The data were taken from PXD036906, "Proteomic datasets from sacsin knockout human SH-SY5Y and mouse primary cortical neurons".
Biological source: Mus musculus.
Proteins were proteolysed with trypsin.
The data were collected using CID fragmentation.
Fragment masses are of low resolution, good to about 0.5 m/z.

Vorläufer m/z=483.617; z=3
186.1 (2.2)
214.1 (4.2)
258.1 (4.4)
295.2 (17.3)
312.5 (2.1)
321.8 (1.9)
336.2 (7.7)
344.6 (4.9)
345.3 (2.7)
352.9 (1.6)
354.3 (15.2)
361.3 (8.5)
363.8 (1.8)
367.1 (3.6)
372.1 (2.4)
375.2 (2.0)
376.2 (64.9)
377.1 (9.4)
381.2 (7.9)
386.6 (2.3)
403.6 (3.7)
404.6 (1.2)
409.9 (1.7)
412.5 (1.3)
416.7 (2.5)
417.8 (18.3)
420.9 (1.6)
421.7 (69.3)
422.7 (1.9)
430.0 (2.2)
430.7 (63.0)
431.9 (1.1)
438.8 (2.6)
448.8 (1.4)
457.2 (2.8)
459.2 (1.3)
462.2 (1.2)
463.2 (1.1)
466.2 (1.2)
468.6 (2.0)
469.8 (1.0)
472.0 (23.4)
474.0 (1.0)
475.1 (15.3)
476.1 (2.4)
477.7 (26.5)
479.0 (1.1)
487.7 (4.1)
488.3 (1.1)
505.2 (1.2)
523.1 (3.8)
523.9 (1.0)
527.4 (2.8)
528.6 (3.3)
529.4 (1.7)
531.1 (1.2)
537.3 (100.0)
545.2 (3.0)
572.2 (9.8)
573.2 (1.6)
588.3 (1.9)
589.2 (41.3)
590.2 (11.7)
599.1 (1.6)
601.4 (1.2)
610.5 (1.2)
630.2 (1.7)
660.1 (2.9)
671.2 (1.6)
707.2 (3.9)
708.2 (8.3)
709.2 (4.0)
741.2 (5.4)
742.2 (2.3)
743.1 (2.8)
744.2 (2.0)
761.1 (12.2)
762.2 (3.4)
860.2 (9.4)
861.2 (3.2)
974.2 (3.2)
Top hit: (+229.16)-TAEETVNVK(+229.16) (99%)
Modified residues: a TMT 6/10/11-plex tag on the N-terminus and a TMT 6/10/11-plex tag on K9
Matched intensity: 72%
Backbone bonds with an ion: 5 of 8
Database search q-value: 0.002
Protein: WD repeat-containing protein 47 (Wdr47, Q8CGF6)
Species: Mus musculus
Residues whose order the peaks leave open: T1-E4
Peak annotations:
  376.2 y1
  475.1 y2
  589.2 y3
  295.2 y3^2
  344.6 y4^2
  660.1 b4
  761.1 b5
  381.2 b5^2
  860.2 b6
  430.7 b6^2
  974.2 b7
  487.7 b7^2
  537.3 b8^2
  457.2 y2-H2O
  572.2 y3-NH3
  372.1 b5-H2O^2
  421.7 b6-H2O^2
  477.7 p-H2O^3
  377.1 y1 isotope
  476.1 y2 isotope
  573.2 y3-NH3 isotope
  590.2 y3 isotope
  762.2 b5 isotope
  861.2 b6 isotope